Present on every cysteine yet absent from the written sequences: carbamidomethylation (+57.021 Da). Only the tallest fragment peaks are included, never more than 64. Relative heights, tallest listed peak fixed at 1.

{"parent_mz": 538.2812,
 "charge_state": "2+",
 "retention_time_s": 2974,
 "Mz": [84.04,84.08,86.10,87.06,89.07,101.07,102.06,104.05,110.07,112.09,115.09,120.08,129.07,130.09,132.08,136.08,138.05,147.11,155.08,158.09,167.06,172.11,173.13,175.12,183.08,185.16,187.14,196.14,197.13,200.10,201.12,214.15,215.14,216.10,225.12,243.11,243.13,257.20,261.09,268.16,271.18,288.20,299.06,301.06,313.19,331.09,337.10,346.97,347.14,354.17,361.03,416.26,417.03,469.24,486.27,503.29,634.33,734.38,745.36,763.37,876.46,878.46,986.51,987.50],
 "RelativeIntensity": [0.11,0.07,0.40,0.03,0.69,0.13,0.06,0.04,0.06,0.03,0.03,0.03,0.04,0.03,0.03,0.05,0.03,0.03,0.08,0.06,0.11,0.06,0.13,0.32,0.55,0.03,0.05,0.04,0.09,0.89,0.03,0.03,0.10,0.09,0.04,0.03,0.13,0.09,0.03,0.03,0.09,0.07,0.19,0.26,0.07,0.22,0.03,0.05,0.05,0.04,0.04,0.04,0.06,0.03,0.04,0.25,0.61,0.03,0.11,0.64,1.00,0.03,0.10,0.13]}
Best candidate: AQLEMSQIR, probability 99%
Mods: none; Calculated monoisotopic mass: 1074.5492 Da; Error: -1.2 ppm; Matched intensity: 69%; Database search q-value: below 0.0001; Stretches of unproven order: A1-Q2
Labelled peaks: 84.04 = E-H2O immonium, 86.10 = L/I immonium, 101.07 = Q immonium, 102.06 = E immonium, 104.05 = M immonium, 112.09 = R-NH3 immonium, 158.09 = y1-NH3, 172.11 = a2, 175.12 = y1, 183.08 = b2-NH3, 200.10 = b2, 215.14 = internal LE-CO, 216.10 = internal SQ, 225.12 = internal LE-H2O, 243.13 = internal LE, 261.09 = internal EM, 271.18 = y2-NH3, 288.20 = y2, 313.19 = b3, 347.14 = internal MSQ, 416.26 = y3, 486.27 = y4-NH3, 503.29 = y4, 634.33 = y5, 745.36 = y6-H2O, 763.37 = y6, 876.46 = y7, 986.51 = y8-H2O, 987.50 = y8-NH3

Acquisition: Taxon: Schistosoma mansoni. Experimental condition: material: male head; time: adult, 45 days after mouse infection; sex: male. The protein sample was treated with trypsin for digestion.